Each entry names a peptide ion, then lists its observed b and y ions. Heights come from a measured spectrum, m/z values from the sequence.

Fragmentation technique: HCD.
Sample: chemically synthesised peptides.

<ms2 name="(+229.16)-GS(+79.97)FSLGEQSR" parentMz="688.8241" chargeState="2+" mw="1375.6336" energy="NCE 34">
<MZ>175.119 262.151 287.192 390.210 454.190 519.252 576.274 688.290 776.390 858.396 923.458 987.439</MZ>
<intensity>1000 230 630 810 160 70 450 80 360 100 530 110</intensity>
<label>"y1" "y2" "b1" "y3" "b2" "y4" "y5" "b4" "y7" "b6" "y8" "b7"</label>
</ms2>

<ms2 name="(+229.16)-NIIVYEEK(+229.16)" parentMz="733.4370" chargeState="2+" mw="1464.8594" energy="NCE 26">
<MZ>344.213 376.276 457.297 505.318 570.381 634.361 669.450 797.424 832.513 896.493 961.556 1009.577 1090.598 1122.661</MZ>
<intensity>290 550 890 380 880 160 800 950 180 1000 370 910 330 180</intensity>
<label>"b1" "y1" "b2" "y2" "b3" "y3" "b4" "y4" "b5" "y5" "b6" "y6" "b7" "y7"</label>
</ms2>

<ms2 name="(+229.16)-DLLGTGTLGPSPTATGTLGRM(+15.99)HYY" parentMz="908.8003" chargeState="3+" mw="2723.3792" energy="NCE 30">
<MZ>345.145 345.197 458.281 482.203 557.261 571.365 607.785 628.387 629.239 643.303 729.434 742.354 786.456 834.396 842.361 862.907 887.504 919.449 955.445 969.973 1000.588 1048.581 1056.493 1057.609 1077.518 1113.515 1122.099 1190.628 1214.562 1241.694 1285.599 1483.700 1667.785 1724.806</MZ>
<intensity>100 100 80 60 50 210 60 100 30 70 130 380 190 220 100 320 1000 70 60 40 510 60 40 650 30 140 40 90 130 260 90 130 60 30</intensity>
<label>"y2" "b1" "b2" "y3" "y9^2" "b3" "y10^2" "b4" "y4" "y11^2" "b5" "y13^2" "b6" "y15^2" "y6" "y16^2" "b7" "y17^2" "y7" "y18^2" "b8" "b20^2" "y8" "b9" "y21^2" "y9" "b21^2" "b22^2" "y10" "b11" "y11" "y13" "y15" "y16"</label>
</ms2>

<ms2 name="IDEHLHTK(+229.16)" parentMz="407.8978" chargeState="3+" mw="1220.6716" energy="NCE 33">
<MZ>229.118 307.695 364.237 376.276 432.766 477.323 495.220 497.288 554.801 608.304 614.382 727.466</MZ>
<intensity>110 120 70 390 300 790 240 200 1000 20 830 260</intensity>
<label>"b2" "y3^2" "y4^2" "y1" "y5^2" "y2" "b4" "y6^2" "y7^2" "b5" "y3" "y4"</label>
</ms2>

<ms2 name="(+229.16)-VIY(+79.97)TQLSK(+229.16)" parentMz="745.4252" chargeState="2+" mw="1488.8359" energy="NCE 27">
<MZ>329.239 376.276 442.323 463.308 576.392 581.310 685.352 704.450 786.400 805.498 914.459 1027.543 1048.528 1114.575 1161.612</MZ>
<intensity>1000 380 300 440 190 30 170 120 100 170 120 180 200 70 430</intensity>
<label>"b1" "y1" "b2" "y2" "y3" "y7^2" "b3" "y4" "b4" "y5" "b5" "b6" "y6" "b7" "y7"</label>
</ms2>

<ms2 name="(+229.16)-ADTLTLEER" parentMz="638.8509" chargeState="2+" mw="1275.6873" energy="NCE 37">
<MZ>175.119 301.207 304.162 416.234 433.204 517.282 546.288 630.366 647.336 731.414 760.420 844.498 861.468 973.540 976.495 1102.583</MZ>
<intensity>900 170 1000 550 50 320 70 430 80 550 80 210 440 290 130 120</intensity>
<label>"y1" "b1" "y2" "b2" "y3" "b3" "y4" "b4" "y5" "b5" "y6" "b6" "y7" "b7" "y8" "b8"</label>
</ms2>

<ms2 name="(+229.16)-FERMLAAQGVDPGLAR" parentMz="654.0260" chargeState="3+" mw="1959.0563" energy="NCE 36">
<MZ>175.119 331.695 377.239 397.215 416.262 453.757 489.276 506.281 513.314 524.794 588.823 617.334 628.341 666.868 724.382 784.431 801.419 893.480 912.490 977.544 983.527 1048.581</MZ>
<intensity>130 40 10 10 20 20 30 20 1000 30 70 110 20 50 520 30 60 10 10 10 10 10</intensity>
<label>"y1" "b3^2" "b1" "b4^2" "y4" "b5^2" "b6^2" "b2" "y5" "b7^2" "b8^2" "b9^2" "y6" "b10^2" "b11^2" "y8" "b13^2" "b15^2" "y9" "b6" "y10" "b7"</label>
</ms2>

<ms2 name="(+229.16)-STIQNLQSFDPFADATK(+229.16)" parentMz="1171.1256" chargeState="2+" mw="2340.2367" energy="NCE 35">
<MZ>317.202 376.276 418.250 477.323 531.334 548.361 659.393 663.387 734.425 773.435 881.493 886.520 978.546 1014.578 1093.573 1101.610 1240.641 1248.679 1327.673 1363.706 1455.732 1568.816 1607.827 1678.864 1682.859 1793.891 1810.917</MZ>
<intensity>90 200 220 160 220 560 260 130 110 350 30 240 1000 230 130 100 70 60 160 440 70 50 20 10 40 70 30</intensity>
<label>"b1" "y1" "b2" "y2" "b3" "y3" "b4" "y4" "y5" "b5" "y6" "b6" "y7" "b7" "y8" "b8" "y9" "b9" "y10" "b10" "y11" "y12" "b12" "b13" "y13" "b14" "y14"</label>
</ms2>